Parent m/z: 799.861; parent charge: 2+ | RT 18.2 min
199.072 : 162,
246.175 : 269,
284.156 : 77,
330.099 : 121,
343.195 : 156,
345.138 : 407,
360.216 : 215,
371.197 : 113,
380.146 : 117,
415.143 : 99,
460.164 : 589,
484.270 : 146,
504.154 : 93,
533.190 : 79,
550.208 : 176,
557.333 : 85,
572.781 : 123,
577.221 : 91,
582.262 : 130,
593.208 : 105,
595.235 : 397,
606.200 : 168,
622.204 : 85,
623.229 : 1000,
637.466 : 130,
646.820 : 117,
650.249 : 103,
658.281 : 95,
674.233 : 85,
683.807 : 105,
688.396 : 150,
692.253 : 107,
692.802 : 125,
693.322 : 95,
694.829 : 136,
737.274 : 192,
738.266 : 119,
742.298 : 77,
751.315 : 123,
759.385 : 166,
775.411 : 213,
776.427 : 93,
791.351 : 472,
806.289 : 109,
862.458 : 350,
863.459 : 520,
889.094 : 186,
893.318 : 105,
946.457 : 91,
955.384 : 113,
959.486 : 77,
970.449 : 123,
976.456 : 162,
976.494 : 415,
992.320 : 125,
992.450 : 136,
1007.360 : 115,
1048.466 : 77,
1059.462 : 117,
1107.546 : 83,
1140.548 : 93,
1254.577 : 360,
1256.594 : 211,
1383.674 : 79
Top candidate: [Carbamidomethyl]-SAEDYNSSNTLNVK, 0.40
Measured neutral mass: 1597.707 Da
Peak annotations:
246.175  y2
343.195  y3-NH3
345.138  b3
360.216  y3
460.164  b4
557.333  y5-NH3
595.235  a5
623.229  b5
683.807  y12-NH3²⁺
688.396  y6
737.274  b6
775.411  y7
791.351  prec-NH3²⁺
806.289  b7-H2O
862.458  y8
893.318  b8-H2O
959.486  y9-NH3
976.494  y9
1007.360  b9-H2O
1254.577  y11

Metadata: The sample derives from Rattus norvegicus. The study asks which proteins bind P21-activated kinase 1 (PAK1) in oligodendrocytes, to find candidate regulators that keep PAK1 inactive during myelin formation. PAK1 was immunoprecipitated from primary rat oligodendrocyte cultures and its binding partners were identified by mass spectrometry. The sample: material: primary oligodendrocyte culture cells; treatment: anti-PAK1 immunoprecipitation; time: 4 days in vitro; extract: PAK1 immunoprecipitate, in-gel trypsin digest. The digest was prepared with trypsin. The measurements were made on timsTOF Pro.